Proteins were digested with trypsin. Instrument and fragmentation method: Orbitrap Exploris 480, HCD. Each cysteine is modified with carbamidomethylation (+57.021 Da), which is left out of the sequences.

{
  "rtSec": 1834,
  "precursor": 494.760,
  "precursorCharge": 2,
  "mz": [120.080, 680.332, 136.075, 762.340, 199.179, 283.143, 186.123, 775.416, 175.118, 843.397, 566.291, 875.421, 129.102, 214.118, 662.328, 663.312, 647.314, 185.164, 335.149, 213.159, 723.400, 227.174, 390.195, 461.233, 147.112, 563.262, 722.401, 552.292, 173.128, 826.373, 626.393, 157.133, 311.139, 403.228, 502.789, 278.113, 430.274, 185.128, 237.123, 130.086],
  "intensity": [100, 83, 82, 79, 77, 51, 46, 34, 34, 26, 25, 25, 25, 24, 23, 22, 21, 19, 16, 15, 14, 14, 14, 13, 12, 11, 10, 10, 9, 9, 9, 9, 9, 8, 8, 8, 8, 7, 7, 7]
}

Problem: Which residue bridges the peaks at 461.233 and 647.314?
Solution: The gap equals 186.081 and corresponds to tryptophan (W), which has a residue mass of 186.079.

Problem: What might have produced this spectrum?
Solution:
#1 IIDWANEK, probability 99%

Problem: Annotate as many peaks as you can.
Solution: y1-H2O = 129.102 | y1-NH3 = 130.086 | y1 = 147.112 | a2 = 199.179 | b2 = 227.174 | y3 = 390.195 | y4 = 461.233 | y5 = 647.314 | y6 = 762.340 | y7 = 875.421

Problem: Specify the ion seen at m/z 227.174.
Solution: The peak at m/z 227.174 is the ion b2, which here means the first 2 residues (II), charge 1+.